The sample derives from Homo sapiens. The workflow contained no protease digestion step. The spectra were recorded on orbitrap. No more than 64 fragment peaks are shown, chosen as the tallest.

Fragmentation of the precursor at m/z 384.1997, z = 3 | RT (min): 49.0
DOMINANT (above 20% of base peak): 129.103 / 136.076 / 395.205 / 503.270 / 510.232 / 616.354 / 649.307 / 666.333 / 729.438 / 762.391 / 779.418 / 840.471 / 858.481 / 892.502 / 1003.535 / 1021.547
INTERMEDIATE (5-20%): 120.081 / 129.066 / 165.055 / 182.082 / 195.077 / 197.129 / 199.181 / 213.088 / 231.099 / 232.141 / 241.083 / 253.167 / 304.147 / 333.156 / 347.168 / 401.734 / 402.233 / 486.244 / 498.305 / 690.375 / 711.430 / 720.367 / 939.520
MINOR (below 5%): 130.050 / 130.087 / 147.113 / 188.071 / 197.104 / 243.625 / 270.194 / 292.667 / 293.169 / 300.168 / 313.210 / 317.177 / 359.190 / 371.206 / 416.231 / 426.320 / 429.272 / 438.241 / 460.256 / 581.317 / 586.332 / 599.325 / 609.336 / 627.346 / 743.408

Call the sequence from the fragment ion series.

The neutral mass calculated from the precursor m/z 384.1997 and charge 3+ is 1149.577 Da.

y series (read from the C-terminus; start 19.018, water plus a proton):
y1 182.082: +163.064 = Y
y3 395.205: +213.123 = a gap that fits G + R, or N + V (order open)
y4 510.232: +115.027 = D
y5 666.333: +156.101 = R
y6 779.418: +113.085 = L/I
y7 892.502: +113.084 = L/I
y8 1021.547: +129.045 = E
Last y -> MH+ (whole peptide): 129.04 = E

Reading, N- to C-terminus: EELLRD[213.123]Y (unresolved stretches are given as masses). Each L may be isoleucine.

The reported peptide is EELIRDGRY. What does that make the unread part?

213.123 = GR (calculated 213.123)
The peptide's calculated mass is 1149.578 Da.

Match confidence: 99%
Interpreted peaks:
136.076: imm. Y
182.082: y1
231.099: a2
241.083: b2-H2O
270.194: int. IR
395.205: y3
438.241: y7-NH3++
498.305: int. LIRD
510.232: y4
649.307: y5-NH3
666.333: y5
762.391: y6-NH3
779.418: y6
892.502: y7
1003.535: y8-H2O
1021.547: y8